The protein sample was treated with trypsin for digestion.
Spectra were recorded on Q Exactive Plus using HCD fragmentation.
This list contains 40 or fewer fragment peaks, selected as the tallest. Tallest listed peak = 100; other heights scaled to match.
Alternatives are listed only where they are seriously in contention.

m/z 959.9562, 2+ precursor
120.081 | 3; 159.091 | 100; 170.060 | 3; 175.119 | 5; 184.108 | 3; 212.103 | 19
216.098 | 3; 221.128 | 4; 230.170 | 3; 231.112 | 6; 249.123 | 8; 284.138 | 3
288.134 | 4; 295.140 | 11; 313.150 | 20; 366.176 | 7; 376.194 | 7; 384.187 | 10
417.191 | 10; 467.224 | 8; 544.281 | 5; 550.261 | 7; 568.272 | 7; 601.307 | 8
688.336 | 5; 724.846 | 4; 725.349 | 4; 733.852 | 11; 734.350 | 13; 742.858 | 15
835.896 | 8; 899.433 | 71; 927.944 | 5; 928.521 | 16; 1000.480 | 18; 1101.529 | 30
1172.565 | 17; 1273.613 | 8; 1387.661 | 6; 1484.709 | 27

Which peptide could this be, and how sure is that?
1. FTWPNTATTPNSGPAGGSR 99%

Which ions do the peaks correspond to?
175.119 is y1 | 376.194 is y4 | 544.281 is y6 | 601.307 is y7 | 688.336 is y8 | 899.433 is y10 | 1000.480 is y11 | 1101.529 is y12 | 1172.565 is y13 | 1273.613 is y14 | 1387.661 is y15 | 1484.709 is y16 | 742.858 is y16^2+ | 835.896 is y17^2+ | 249.123 is b2 | 733.852 is y16-18^2+ | 734.350 is y16-17^2+ | 231.112 is b2-18 | 417.191 is b3-18 | 221.128 is a2 | 184.108 is int(PN-28) | 212.103 is int(PN) | 216.098 is int(NT) | 284.138 is int(WP) | 288.134 is int(TW) | 295.140 is int(PNT-18) | 313.150 is int(PNT) | 384.187 is int(PNTA) | 120.081 is immonium F | 159.091 is immonium W

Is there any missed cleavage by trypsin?
The peptide contains none.

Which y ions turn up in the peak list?
y1, y4, y6, y7, y8, y10, y11, y12, y13, y14, y15, y16 and y17.